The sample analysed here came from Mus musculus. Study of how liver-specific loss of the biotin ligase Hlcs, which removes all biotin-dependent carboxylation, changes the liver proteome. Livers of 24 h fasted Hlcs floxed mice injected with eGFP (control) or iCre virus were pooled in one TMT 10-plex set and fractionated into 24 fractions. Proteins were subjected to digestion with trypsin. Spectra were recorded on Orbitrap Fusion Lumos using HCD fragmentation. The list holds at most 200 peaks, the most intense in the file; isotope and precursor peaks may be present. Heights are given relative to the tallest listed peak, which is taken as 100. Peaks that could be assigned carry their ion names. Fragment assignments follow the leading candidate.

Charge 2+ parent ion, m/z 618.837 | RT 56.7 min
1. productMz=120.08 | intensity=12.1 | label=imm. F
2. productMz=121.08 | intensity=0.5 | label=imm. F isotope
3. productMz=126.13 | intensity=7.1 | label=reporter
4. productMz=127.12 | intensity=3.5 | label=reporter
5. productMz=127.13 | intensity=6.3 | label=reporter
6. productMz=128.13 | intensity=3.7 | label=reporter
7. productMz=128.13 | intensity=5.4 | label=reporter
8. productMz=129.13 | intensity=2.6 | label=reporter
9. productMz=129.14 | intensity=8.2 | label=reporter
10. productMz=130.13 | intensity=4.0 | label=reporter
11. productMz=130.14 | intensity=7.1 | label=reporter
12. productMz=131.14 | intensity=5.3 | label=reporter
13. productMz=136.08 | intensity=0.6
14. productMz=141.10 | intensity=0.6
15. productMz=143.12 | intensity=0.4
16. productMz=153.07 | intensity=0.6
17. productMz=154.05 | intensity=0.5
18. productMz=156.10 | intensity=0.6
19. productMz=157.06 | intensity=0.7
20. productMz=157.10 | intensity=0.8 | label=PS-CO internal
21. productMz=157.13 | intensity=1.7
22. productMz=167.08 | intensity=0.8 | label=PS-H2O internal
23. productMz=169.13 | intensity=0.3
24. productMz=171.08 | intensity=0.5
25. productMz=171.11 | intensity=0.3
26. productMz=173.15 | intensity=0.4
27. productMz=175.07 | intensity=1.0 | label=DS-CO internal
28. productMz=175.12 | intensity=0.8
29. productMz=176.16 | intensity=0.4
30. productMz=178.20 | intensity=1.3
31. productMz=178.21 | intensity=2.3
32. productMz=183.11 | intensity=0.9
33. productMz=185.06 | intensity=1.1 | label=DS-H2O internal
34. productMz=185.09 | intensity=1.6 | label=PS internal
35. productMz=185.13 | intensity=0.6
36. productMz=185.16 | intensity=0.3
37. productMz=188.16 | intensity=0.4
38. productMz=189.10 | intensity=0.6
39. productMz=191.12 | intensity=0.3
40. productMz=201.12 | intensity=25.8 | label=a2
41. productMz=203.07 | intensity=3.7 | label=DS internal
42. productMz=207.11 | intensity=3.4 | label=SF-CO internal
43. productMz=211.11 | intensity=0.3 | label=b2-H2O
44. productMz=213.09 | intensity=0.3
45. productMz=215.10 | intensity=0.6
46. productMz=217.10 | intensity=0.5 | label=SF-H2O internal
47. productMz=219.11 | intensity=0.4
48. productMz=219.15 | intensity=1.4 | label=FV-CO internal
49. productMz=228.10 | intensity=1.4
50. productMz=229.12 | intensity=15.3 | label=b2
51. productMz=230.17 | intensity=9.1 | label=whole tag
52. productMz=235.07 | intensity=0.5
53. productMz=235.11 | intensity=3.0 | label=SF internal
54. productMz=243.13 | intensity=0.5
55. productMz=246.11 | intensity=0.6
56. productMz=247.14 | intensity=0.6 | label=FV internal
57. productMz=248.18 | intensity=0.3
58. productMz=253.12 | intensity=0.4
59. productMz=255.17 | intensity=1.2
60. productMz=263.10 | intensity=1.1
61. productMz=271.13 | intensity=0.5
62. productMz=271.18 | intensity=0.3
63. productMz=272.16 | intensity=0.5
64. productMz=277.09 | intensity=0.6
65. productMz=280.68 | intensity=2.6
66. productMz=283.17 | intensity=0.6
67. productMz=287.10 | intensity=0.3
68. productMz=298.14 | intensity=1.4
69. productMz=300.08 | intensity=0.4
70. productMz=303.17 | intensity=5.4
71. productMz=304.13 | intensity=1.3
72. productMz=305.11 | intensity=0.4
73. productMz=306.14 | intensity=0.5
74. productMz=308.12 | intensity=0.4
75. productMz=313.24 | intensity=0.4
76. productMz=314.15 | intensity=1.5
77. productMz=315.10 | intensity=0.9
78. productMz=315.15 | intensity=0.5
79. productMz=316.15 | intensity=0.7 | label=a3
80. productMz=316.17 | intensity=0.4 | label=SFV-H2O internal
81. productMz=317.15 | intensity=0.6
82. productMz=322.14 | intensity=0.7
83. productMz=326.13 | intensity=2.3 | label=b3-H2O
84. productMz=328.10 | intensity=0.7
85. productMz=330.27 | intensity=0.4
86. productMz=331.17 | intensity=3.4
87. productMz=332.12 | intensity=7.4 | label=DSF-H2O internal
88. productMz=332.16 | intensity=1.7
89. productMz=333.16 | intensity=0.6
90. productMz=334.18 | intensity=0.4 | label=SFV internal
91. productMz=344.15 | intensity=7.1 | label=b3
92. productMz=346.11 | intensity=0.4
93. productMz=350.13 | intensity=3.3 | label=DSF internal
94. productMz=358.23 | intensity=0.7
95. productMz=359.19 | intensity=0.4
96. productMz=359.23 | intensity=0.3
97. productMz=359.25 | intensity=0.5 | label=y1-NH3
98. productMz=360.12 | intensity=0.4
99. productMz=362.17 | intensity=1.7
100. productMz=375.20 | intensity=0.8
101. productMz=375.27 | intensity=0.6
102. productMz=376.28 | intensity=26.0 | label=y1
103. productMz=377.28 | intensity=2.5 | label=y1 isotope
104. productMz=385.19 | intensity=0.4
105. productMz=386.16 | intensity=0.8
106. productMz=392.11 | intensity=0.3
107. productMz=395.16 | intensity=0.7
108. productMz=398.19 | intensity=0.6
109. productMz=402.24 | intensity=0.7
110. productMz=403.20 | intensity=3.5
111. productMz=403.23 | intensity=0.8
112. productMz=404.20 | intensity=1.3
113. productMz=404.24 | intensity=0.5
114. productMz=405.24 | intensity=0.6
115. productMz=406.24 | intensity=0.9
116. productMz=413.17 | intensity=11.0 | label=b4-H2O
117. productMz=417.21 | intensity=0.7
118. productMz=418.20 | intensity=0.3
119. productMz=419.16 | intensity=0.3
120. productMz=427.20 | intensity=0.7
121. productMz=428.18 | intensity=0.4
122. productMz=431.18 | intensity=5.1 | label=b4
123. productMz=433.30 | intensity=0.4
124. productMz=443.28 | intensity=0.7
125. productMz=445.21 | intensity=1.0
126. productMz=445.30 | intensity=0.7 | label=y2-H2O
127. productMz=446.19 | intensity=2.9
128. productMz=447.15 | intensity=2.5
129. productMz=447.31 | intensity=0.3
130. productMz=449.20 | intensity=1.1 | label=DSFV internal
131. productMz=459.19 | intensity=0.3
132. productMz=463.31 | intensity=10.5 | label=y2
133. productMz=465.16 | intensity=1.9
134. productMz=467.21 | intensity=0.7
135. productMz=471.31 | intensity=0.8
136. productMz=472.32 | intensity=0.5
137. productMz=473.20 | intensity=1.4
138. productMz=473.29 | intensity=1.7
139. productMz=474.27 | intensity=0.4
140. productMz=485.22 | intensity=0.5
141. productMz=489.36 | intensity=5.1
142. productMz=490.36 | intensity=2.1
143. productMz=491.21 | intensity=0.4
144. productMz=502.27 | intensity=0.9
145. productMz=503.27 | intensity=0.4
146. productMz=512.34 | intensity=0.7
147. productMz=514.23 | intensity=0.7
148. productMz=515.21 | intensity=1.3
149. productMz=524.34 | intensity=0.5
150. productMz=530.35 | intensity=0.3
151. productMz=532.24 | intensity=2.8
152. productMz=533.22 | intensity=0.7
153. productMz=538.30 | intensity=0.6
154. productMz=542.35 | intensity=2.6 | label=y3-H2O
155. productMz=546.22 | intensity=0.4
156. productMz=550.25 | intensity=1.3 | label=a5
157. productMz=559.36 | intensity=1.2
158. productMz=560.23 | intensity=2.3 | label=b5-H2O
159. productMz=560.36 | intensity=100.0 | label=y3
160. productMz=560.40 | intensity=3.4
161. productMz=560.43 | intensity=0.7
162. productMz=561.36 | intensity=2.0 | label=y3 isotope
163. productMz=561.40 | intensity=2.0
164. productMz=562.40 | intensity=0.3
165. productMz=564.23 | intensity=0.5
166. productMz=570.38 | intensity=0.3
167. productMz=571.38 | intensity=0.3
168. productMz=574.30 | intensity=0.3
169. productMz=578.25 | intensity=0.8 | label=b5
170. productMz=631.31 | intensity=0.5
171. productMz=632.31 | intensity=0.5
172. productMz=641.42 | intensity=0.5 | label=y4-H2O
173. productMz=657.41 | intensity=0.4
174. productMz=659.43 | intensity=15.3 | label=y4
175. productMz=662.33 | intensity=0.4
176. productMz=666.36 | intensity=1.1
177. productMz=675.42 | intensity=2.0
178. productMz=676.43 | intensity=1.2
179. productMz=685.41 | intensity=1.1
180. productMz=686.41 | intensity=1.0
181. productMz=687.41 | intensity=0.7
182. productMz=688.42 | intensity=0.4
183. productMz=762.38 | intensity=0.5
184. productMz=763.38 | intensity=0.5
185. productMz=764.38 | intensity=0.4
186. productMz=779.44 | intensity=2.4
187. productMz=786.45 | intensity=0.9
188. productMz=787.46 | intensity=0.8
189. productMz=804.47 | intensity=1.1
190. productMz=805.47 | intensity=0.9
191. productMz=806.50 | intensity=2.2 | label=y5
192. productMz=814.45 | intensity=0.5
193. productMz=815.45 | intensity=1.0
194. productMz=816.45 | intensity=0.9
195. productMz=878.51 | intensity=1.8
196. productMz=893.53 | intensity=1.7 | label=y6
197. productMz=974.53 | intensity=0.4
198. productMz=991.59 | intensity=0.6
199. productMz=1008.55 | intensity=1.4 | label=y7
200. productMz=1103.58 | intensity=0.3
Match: DIDSFVPSK(tmt)
Chance of being right: 0.99
Close rivals: none
Modifications: a TMT 6/10/11-plex tag on K9 | Calculated monoisotopic mass: 1235.6601 Da | Matched intensity: 72% | Backbone bonds with an ion: 7 of 8 | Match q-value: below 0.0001 | From protein: Dihydrolipoyllysine-residue acetyltransferase component of pyruvate dehydrogenase complex, mitochondrial (Dlat, Q8BMF4) | Taxon: Mus musculus | Observed mass: 1235.659 Da